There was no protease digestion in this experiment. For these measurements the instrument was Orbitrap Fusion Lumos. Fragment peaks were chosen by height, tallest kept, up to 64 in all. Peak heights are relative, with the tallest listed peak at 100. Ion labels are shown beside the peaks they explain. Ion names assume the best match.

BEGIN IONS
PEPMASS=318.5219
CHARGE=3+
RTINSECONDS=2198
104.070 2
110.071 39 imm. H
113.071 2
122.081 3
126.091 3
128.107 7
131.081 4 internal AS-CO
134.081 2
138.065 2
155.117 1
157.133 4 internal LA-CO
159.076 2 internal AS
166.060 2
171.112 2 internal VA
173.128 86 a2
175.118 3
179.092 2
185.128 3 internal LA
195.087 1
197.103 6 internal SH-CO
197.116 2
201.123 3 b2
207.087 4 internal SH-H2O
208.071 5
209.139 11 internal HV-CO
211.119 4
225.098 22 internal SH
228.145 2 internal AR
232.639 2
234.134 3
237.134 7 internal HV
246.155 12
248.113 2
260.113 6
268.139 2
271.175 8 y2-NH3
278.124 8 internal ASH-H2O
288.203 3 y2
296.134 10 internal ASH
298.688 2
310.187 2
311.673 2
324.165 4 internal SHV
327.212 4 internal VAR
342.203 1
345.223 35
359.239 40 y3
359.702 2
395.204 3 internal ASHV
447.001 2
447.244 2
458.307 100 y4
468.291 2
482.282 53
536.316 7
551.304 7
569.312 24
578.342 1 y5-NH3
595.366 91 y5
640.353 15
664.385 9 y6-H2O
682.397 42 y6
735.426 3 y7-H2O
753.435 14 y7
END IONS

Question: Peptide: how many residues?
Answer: Length: 9 residues.

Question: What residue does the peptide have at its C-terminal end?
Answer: Leucine or isoleucine, written L/I.

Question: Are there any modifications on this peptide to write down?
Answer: No, none.

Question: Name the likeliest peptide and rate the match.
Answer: SLASHVARL, 0.99

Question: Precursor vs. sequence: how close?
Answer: The calculated m/z equals 318.5224; accordingly, the error equals -1.6 ppm.